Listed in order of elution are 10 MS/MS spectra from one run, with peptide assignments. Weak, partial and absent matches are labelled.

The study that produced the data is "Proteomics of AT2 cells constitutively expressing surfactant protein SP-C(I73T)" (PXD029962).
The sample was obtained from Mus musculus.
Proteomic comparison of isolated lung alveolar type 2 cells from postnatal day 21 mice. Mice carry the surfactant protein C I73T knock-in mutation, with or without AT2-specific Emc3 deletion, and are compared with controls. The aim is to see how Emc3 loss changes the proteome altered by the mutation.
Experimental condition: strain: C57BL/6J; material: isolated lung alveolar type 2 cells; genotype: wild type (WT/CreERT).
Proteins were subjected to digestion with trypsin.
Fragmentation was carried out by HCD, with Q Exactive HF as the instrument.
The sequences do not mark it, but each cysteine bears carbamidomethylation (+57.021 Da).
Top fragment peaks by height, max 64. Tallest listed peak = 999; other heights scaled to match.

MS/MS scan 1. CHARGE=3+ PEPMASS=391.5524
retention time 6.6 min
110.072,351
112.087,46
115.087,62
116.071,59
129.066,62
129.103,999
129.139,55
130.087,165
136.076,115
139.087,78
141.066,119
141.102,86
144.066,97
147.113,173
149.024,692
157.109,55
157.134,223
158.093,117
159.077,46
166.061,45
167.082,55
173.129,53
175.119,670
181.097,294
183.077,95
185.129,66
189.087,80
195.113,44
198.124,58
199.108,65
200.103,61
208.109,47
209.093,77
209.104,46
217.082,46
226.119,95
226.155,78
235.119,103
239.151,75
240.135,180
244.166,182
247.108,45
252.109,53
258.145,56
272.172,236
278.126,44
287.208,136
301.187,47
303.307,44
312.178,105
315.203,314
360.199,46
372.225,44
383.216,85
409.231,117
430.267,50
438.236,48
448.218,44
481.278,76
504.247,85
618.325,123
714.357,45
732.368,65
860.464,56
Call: none found
Precursor neutral mass: 1171.635 Da

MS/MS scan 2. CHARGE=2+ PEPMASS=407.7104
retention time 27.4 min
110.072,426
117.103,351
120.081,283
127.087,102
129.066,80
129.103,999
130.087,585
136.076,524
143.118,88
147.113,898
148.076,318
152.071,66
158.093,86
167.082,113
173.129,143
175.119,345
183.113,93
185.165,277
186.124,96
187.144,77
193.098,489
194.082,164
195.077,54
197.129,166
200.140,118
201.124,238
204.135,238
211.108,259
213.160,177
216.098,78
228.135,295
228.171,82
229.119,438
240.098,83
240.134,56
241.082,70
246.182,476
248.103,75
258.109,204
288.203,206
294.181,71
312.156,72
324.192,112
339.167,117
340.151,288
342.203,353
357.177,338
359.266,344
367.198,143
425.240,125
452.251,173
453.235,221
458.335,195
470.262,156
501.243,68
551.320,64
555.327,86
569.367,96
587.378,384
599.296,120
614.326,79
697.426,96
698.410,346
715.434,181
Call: no peptide assigned
Precursor neutral mass: 813.406 Da
Part of the spectrum fits: VQEVLVK, charge 2, m/z 407.76; its peaks: y1 147.113, b2 228.135, y2 246.182, b3 357.177, y3 359.266, y4 458.335, y5 587.378, y6 715.434

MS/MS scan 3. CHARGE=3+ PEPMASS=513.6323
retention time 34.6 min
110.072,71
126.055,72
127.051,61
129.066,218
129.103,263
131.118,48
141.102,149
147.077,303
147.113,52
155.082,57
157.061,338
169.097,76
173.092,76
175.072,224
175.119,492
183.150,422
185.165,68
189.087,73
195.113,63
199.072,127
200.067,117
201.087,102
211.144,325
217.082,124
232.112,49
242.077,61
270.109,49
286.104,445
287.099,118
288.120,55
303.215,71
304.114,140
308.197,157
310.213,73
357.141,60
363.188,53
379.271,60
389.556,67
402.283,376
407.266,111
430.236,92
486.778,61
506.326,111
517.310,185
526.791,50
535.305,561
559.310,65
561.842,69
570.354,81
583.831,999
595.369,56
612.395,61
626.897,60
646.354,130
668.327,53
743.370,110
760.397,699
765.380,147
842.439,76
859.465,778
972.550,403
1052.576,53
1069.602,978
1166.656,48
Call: no reliable match
Precursor neutral mass: 1537.875 Da

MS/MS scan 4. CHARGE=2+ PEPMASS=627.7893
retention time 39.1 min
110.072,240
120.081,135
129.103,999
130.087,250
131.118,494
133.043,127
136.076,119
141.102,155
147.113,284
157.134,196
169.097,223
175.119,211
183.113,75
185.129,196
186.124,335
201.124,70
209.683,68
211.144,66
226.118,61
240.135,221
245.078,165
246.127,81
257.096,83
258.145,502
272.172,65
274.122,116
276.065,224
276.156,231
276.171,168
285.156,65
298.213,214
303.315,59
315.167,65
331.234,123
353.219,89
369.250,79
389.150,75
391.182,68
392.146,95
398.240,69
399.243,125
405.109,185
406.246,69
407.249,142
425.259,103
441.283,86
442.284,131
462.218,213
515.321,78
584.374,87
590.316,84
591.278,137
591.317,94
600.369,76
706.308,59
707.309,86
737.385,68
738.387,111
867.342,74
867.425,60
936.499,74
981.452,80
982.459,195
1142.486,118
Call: no confident match
Precursor neutral mass: 1253.564 Da

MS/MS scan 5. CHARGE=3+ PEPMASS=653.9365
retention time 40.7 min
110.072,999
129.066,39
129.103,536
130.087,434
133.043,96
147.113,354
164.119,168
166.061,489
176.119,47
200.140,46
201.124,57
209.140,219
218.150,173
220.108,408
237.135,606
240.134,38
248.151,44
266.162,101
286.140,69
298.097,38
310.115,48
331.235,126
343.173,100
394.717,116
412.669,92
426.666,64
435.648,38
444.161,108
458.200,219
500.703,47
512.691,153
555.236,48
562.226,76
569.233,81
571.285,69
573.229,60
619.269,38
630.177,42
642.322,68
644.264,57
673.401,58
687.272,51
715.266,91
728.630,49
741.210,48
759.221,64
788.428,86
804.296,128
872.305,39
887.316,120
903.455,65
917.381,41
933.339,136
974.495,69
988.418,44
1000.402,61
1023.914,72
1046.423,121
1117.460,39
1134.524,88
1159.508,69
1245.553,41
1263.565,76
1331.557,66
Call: unassigned
Precursor neutral mass: 1958.788 Da
Part of the spectrum fits: VHKECCHGDLLECADDRADLAK, charge 4, m/z 653.80; its peaks: y1 147.113, y2 218.150, b2 237.135, y3 331.235, y6 673.401, y7 788.428, y8 903.455, y9 974.495, y10 1134.524, y11 1263.565

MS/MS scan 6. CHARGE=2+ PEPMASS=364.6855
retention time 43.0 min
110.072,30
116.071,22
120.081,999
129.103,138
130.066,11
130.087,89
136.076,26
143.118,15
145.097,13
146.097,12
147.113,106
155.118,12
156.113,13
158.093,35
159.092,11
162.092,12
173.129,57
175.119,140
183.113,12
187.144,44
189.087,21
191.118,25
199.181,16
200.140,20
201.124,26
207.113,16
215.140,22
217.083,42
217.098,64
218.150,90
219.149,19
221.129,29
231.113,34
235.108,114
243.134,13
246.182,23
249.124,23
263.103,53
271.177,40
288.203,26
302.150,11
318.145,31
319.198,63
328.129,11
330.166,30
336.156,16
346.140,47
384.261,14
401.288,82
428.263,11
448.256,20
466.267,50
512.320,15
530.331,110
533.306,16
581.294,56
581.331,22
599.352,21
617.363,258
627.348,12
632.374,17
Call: no reliable match
Precursor neutral mass: 727.356 Da

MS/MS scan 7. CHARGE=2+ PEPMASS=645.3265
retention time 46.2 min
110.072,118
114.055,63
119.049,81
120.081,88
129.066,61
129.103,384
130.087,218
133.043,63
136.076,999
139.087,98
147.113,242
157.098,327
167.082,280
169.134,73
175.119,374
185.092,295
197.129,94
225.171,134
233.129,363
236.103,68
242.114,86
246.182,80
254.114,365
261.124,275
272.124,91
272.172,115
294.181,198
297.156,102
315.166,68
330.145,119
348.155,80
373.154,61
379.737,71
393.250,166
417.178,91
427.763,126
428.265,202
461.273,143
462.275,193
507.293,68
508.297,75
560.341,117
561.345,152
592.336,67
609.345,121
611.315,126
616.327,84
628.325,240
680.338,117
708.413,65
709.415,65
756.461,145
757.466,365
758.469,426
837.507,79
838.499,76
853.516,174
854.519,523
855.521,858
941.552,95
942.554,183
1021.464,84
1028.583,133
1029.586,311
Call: not identified
Precursor neutral mass: 1288.638 Da

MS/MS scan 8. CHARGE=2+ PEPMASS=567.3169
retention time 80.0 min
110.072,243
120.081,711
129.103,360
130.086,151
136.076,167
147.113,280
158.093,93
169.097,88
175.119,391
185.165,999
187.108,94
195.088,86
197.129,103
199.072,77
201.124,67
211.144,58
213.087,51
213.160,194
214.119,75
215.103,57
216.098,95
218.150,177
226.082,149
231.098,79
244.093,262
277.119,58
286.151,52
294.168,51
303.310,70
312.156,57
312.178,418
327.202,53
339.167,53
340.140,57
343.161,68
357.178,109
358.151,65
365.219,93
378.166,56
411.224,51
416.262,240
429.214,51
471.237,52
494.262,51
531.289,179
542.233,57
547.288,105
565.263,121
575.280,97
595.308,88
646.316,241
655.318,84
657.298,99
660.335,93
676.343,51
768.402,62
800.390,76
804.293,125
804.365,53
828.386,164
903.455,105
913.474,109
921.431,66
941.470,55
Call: none found
Precursor neutral mass: 1132.619 Da
Part of the spectrum fits: VDVERDNLIDDLQR, charge 3, m/z 567.29; its peaks: y1 175.119, b2 215.103, y3 416.262, y4 531.289, y5 646.316, b7 828.386, b8 941.470

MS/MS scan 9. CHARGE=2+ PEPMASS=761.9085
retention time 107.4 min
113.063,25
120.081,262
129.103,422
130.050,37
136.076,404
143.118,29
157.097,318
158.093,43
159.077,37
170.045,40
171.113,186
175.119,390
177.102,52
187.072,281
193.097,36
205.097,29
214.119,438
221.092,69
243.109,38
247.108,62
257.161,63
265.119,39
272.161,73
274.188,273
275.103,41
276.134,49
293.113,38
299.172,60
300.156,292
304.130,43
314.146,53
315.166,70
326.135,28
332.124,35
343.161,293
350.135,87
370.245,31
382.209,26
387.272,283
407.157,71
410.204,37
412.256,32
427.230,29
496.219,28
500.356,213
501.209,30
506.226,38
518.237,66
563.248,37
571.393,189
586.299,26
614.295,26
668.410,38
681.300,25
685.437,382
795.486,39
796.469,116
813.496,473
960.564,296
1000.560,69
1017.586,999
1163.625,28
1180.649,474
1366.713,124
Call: not identified
Precursor neutral mass: 1521.802 Da

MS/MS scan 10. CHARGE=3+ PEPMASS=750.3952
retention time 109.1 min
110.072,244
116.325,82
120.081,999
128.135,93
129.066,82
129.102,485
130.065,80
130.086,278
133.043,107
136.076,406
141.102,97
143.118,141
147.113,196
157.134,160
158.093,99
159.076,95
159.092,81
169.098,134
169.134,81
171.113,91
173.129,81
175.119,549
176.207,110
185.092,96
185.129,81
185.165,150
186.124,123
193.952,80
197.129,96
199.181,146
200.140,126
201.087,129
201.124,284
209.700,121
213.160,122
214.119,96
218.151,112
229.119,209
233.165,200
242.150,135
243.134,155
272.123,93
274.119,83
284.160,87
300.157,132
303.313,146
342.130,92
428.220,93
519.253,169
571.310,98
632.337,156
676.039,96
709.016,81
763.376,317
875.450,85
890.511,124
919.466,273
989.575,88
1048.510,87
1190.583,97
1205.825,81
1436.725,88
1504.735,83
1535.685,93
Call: ISDGVVLFIDAAEGVMLNTER
How sure: 0.90
Mods: none | Calculated mass: 2248.1409 Da | Error: +10.1 ppm | Matched intensity: 34% | Precursor neutral mass: 2248.164 Da
Ions assigned:
y1: 175.119
y4: 519.253
y5: 632.337
y6: 763.376
y8: 919.466
y9: 1048.510
y11: 1190.583
b2: 201.124
b6: 571.310
y1-NH3: 158.093
a2: 173.129
internal DGV: 272.123
internal IDA: 300.157
F immonium: 120.081